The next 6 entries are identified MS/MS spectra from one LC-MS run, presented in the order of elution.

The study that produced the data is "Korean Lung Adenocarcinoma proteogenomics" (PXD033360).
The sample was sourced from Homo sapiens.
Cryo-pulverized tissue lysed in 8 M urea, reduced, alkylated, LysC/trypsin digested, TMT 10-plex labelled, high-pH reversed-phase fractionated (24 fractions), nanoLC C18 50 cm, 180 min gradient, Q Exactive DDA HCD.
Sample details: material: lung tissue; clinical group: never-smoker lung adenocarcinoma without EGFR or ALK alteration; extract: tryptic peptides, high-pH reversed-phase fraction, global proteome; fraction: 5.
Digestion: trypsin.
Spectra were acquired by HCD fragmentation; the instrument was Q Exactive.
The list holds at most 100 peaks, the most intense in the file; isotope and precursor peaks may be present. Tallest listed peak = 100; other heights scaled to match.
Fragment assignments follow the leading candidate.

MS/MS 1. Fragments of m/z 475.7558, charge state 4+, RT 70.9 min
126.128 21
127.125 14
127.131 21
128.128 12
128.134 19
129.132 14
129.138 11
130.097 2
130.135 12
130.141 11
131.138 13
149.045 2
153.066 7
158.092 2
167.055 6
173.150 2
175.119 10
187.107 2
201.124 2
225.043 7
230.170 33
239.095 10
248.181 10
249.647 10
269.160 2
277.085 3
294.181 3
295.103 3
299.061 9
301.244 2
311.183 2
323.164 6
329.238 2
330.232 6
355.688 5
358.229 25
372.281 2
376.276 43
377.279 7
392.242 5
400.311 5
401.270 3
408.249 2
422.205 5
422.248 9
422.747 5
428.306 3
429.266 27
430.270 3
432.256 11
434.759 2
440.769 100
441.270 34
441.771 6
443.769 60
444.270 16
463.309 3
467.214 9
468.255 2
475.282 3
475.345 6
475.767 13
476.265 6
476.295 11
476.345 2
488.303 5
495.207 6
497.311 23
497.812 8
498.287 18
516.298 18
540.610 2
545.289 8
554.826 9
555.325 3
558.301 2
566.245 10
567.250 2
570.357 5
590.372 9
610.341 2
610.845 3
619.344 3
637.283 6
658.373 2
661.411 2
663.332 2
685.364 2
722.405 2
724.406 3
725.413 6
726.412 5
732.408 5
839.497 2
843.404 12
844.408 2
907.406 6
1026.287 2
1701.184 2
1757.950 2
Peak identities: 376.276 y1, 570.357 y3, 392.242 y5²⁺, 440.769 y6²⁺, 294.181 y6³⁺, 497.311 y7²⁺, 554.826 y8²⁺, 619.344 y9²⁺, 358.229 b1, 429.266 b2, 516.298 b3, 663.332 b4, 907.406 b6, 432.256 y6-NH3²⁺, 610.341 y9-H2O²⁺, 498.287 b3-H2O, 843.404 b6-CH4SO, 330.232 a1, 401.270 a2, 488.303 a3, 277.085 internal M(ox)E, 311.183 internal PGR, 230.170 whole tag, 126.128 reporter ion, 127.125 reporter ion, 127.131 reporter ion, 128.128 reporter ion, 128.134 reporter ion, 129.132 reporter ion, 129.138 reporter ion, 130.135 reporter ion, 130.141 reporter ion, 131.138 reporter ion, 377.279 y1 iso1, 430.270 b2 iso1, 441.270 y6²⁺ iso1, 441.771 y6²⁺ iso2, 497.812 y7²⁺ iso1, 555.325 y8²⁺ iso1, 610.845 y9-H2O²⁺ iso1, 844.408 b6-CH4SO iso1
Best hit: (tmt)-QASM(ox)EDIPGRGHK(tmt)
How sure: strong
PTMs: a TMT 6/10/11-plex tag on the N-terminus, oxidation on M4 and a TMT 6/10/11-plex tag on K13; Formula: C74[13C]8H136N22[15N]2O25S; Species: Homo sapiens; Residues whose order the peaks leave open: G9-R10, G11-H12

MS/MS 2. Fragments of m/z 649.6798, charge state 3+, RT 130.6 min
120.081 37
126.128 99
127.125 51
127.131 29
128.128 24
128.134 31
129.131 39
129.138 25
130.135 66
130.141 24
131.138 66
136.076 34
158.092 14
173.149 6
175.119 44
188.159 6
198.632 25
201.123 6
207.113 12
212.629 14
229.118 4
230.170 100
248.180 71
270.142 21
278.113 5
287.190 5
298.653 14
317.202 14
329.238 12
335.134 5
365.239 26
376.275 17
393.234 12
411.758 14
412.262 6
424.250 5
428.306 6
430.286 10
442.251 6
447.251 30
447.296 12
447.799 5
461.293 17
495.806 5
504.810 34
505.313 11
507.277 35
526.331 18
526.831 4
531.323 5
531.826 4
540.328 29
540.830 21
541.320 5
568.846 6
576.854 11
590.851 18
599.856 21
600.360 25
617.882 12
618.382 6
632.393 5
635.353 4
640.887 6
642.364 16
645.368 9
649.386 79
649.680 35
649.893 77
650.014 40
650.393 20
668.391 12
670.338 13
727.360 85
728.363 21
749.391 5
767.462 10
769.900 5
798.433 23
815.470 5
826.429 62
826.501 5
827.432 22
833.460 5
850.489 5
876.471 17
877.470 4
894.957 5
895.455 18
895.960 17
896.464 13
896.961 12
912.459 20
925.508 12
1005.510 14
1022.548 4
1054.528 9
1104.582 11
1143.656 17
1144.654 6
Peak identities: 175.119 y1, 447.251 y7²⁺, 393.234 b1, 507.277 b2, 670.338 b3, 727.360 b4, 826.429 b5, 158.092 y1-NH3, 442.251 y3-NH3, 541.320 y4-NH3, 642.364 y5-NH3, 876.471 y7-NH3, 1005.510 y8-NH3, 1104.582 y9-NH3, 365.239 a1, 798.433 a5, 649.680 prec³⁺, 335.134 internal NYG, 120.081 immonium F, 136.076 immonium Y, 230.170 whole tag, 126.128 reporter ion, 127.125 reporter ion, 127.131 reporter ion, 128.128 reporter ion, 128.134 reporter ion, 129.131 reporter ion, 129.138 reporter ion, 130.135 reporter ion, 130.141 reporter ion, 131.138 reporter ion, 650.014 prec³⁺ iso1, 728.363 b4 iso1, 827.432 b5 iso1, 877.470 y7-NH3 iso1
Best hit: (tmt)-YNYGVVESFTVQRR
How sure: very strong
PTMs: a TMT 6/10/11-plex tag on the N-terminus; Formula: C85[13C]4H136N23[15N]O25; Species: Homo sapiens; Residues whose order the peaks leave open: V6-E7, S8-R13

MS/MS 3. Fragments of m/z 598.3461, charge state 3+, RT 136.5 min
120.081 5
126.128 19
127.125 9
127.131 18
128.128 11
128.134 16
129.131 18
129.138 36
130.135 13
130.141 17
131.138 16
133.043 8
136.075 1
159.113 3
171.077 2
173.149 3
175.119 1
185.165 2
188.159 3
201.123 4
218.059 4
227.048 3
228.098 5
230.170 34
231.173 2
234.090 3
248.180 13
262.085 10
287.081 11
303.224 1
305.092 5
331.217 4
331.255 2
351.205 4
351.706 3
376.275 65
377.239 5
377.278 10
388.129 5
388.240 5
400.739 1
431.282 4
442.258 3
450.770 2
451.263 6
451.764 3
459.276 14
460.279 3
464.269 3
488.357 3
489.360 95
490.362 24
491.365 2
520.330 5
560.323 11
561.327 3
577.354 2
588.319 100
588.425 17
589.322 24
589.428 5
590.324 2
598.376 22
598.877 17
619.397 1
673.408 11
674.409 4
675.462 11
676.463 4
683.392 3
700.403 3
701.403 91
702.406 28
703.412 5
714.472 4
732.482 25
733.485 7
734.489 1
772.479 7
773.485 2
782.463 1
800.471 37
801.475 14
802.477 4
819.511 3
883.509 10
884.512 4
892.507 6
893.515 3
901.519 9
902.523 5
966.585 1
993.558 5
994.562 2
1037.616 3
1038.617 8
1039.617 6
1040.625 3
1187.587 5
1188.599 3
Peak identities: 376.275 y1, 489.360 y2, 588.425 y3, 675.462 y4, 732.482 y5, 892.507 y6, 993.558 y7, 331.217 b1, 388.240 b2, 459.276 b3, 588.319 b4, 701.403 b5, 800.471 b6, 901.519 b7, 714.472 y5-H2O, 683.392 b5-H2O, 782.463 b6-H2O, 883.509 b7-H2O, 1187.587 b10-H2O, 303.224 a1, 431.282 a3, 560.323 a4, 673.408 a5, 772.479 a6, 201.123 internal VT, 218.059 internal C(cam)G, 234.090 internal TC(cam)-CO, 262.085 internal TC(cam), 287.081 internal C(cam)GS-H2O, 305.092 internal C(cam)GS, 133.043 immonium C(cam), 230.170 whole tag, 126.128 reporter ion, 127.125 reporter ion, 127.131 reporter ion, 128.128 reporter ion, 128.134 reporter ion, 129.131 reporter ion, 129.138 reporter ion, 130.135 reporter ion, 130.141 reporter ion, 131.138 reporter ion, 231.173 whole tag iso1, 377.278 y1 iso1, 460.279 b3 iso1, 490.362 y2 iso1, 491.365 y2 iso2, 561.327 a4 iso1, 589.322 b4 iso1, 589.428 y3 iso1, 590.324 b4 iso2, 674.409 a5 iso1, 676.463 y4 iso1, 702.406 b5 iso1, 703.412 b5 iso2, 733.485 y5 iso1, 734.489 y5 iso2, 773.485 a6 iso1, 801.475 b6 iso1, 802.477 b6 iso2, 884.512 b7-H2O iso1, 893.515 y6 iso1, 902.523 b7 iso1, 994.562 y7 iso1, 1188.599 b10-H2O iso1
Best hit: (tmt)-TGAELVTC(cam)GSVLK(tmt)
How sure: very strong
PTMs: a TMT 6/10/11-plex tag on the N-terminus, carbamidomethylation on C8 and a TMT 6/10/11-plex tag on K13; Formula: C72[13C]8H139N17[15N]2O24S; Species: Homo sapiens; Residues whose order the peaks leave open: none

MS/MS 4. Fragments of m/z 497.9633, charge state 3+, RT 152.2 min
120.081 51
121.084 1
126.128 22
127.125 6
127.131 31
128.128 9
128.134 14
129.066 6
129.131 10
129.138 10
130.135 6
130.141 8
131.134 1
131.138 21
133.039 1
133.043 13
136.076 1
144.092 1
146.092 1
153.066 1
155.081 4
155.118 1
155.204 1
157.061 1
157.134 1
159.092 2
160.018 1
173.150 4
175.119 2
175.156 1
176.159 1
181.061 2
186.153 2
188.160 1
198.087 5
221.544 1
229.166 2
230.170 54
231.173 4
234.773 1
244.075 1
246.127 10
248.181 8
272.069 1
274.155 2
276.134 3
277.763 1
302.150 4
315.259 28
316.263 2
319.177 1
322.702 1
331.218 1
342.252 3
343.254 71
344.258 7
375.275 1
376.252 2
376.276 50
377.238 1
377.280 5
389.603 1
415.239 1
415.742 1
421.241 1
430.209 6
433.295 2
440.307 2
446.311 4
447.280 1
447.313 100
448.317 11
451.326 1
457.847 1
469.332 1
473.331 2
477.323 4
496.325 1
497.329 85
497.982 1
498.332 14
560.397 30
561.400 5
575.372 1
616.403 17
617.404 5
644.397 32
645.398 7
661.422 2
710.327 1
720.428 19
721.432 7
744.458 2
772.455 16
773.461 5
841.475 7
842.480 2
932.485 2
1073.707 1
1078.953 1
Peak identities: 376.276 y1, 447.313 y2, 560.397 y3, 720.428 y4, 343.254 b1, 440.307 b2, 644.397 b4, 772.455 b5, 932.485 b6, 315.259 a1, 469.332 a3, 616.403 a4, 744.458 a5, 155.081 internal PG, 276.134 internal FQ, 302.150 internal PGF, 430.209 internal PGFQ, 120.081 immonium F, 133.043 immonium C(cam), 230.170 whole tag, 126.128 reporter ion, 127.125 reporter ion, 127.131 reporter ion, 128.128 reporter ion, 128.134 reporter ion, 129.131 reporter ion, 129.138 reporter ion, 130.135 reporter ion, 130.141 reporter ion, 131.134 reporter ion, 131.138 reporter ion, 121.084 immonium F iso1, 231.173 whole tag iso1, 316.263 a1 iso1, 344.258 b1 iso1, 377.280 y1 iso1, 448.317 y2 iso1, 561.400 y3 iso1, 617.404 a4 iso1, 645.398 b4 iso1, 721.432 y4 iso1, 773.461 b5 iso1
Best hit: (tmt)-IPGFQC(cam)LAK(tmt)
How sure: very strong
PTMs: a TMT 6/10/11-plex tag on the N-terminus, carbamidomethylation on C6 and a TMT 6/10/11-plex tag on K9; Formula: C63[13C]8H116N14[15N]2O16S; Species: Homo sapiens; Residues whose order the peaks leave open: G3-F4

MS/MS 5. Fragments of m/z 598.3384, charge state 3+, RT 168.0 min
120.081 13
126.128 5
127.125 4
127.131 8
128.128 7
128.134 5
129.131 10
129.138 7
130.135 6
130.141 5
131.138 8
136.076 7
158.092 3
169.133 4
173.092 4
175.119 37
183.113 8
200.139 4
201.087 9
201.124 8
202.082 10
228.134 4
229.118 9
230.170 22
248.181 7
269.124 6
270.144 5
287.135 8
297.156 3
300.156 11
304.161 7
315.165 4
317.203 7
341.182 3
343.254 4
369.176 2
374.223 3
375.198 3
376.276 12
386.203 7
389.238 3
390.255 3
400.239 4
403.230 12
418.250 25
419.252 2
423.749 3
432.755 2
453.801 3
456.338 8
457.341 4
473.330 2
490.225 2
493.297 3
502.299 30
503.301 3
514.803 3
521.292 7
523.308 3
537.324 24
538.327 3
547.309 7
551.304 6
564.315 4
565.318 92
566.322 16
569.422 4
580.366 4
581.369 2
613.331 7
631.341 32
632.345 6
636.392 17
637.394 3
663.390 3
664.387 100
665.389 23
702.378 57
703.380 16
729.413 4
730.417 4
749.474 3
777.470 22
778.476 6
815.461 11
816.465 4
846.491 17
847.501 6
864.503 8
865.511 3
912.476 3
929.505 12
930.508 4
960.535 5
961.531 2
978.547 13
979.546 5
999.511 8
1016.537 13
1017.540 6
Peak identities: 175.119 y1, 304.161 y2, 403.230 y3, 502.299 y4, 631.341 y5, 702.378 y6, 815.461 y7, 929.505 y8, 1016.537 y9, 317.203 b1, 418.250 b2, 565.318 b3, 664.387 b4, 777.470 b5, 864.503 b6, 978.547 b7, 158.092 y1-NH3, 287.135 y2-NH3, 386.203 y3-NH3, 613.331 y5-H2O, 912.476 y8-NH3, 999.511 y9-NH3, 400.239 b2-H2O, 547.309 b3-H2O, 846.491 b6-H2O, 960.535 b7-H2O, 390.255 a2, 537.324 a3, 636.392 a4, 749.474 a5, 173.092 internal AE-CO, 183.113 internal LS-H2O, 200.139 internal NL-CO, 201.087 internal AE, 201.124 internal LS, 202.082 internal SN, 228.134 internal NL, 229.118 internal EV, 297.156 internal LSN-H2O, 300.156 internal AEV, 315.165 internal LSN, 120.081 immonium F, 230.170 whole tag, 126.128 reporter ion, 127.125 reporter ion, 127.131 reporter ion, 128.128 reporter ion, 128.134 reporter ion, 129.131 reporter ion, 129.138 reporter ion, 130.135 reporter ion, 130.141 reporter ion, 131.138 reporter ion, 419.252 b2 iso1, 503.301 y4 iso1, 538.327 a3 iso1, 566.322 b3 iso1, 632.345 y5 iso1, 637.394 a4 iso1, 665.389 b4 iso1, 703.380 y6 iso1, 778.476 b5 iso1, 816.465 y7 iso1, 847.501 b6-H2O iso1, 865.511 b6 iso1, 930.508 y8 iso1, 961.531 b7-H2O iso1, 979.546 b7 iso1, 1017.540 y9 iso1
Best hit: (tmt)-STFVLSNLAEVVER
How sure: very strong
PTMs: a TMT 6/10/11-plex tag on the N-terminus; Formula: C77[13C]4H134N19[15N]O25; Species: Homo sapiens; Residues whose order the peaks leave open: none

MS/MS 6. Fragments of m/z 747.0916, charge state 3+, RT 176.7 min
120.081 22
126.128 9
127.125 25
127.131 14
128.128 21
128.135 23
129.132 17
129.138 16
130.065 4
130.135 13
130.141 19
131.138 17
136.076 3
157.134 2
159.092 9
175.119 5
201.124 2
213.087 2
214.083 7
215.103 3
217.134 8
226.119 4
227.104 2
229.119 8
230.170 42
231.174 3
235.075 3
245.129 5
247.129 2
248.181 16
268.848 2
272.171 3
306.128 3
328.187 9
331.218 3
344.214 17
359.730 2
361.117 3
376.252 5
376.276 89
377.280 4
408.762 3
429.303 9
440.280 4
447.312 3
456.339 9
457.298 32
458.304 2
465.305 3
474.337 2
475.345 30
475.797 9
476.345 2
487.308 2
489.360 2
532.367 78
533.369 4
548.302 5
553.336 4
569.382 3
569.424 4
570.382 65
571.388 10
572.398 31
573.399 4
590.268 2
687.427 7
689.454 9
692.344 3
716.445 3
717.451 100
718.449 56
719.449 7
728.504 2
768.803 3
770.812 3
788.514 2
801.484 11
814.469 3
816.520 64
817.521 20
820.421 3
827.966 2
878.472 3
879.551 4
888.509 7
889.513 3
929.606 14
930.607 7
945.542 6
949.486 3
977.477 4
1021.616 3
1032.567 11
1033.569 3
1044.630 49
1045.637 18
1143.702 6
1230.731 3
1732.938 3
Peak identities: 376.276 y1, 475.345 y2, 532.367 y3, 359.730 y4²⁺, 344.214 b1, 457.298 b2, 570.382 b3, 717.451 b4, 816.520 b5, 929.606 b6, 1044.630 b7, 1143.702 b8, 1230.731 b9, 801.484 y5-CH4SO, 945.542 y7-CH4SO, 1032.567 y8-CH4SO, 429.303 a2, 689.454 a4, 201.124 internal ID-CO, 215.103 internal DV, 229.119 internal ID, 235.075 internal SM(ox), 328.187 internal VID, 120.081 immonium F, 159.092 immonium W, 230.170 whole tag, 126.128 reporter ion, 127.125 reporter ion, 127.131 reporter ion, 128.128 reporter ion, 128.135 reporter ion, 129.132 reporter ion, 129.138 reporter ion, 130.135 reporter ion, 130.141 reporter ion, 131.138 reporter ion, 231.174 whole tag iso1, 377.280 y1 iso1, 458.304 b2 iso1, 476.345 y2 iso1, 533.369 y3 iso1, 571.388 b3 iso1, 718.449 b4 iso1, 719.449 b4 iso2, 817.521 b5 iso1, 930.607 b6 iso1, 1033.569 y8-CH4SO iso1, 1045.637 b7 iso1
Best hit: (tmt)-NILFVIDVSGSM(ox)WGVK(tmt)
How sure: very strong
PTMs: a TMT 6/10/11-plex tag on the N-terminus, oxidation on M12 and a TMT 6/10/11-plex tag on K16; Formula: C98[13C]8H169N21[15N]2O27S; Species: Homo sapiens; Residues whose order the peaks leave open: G10-M12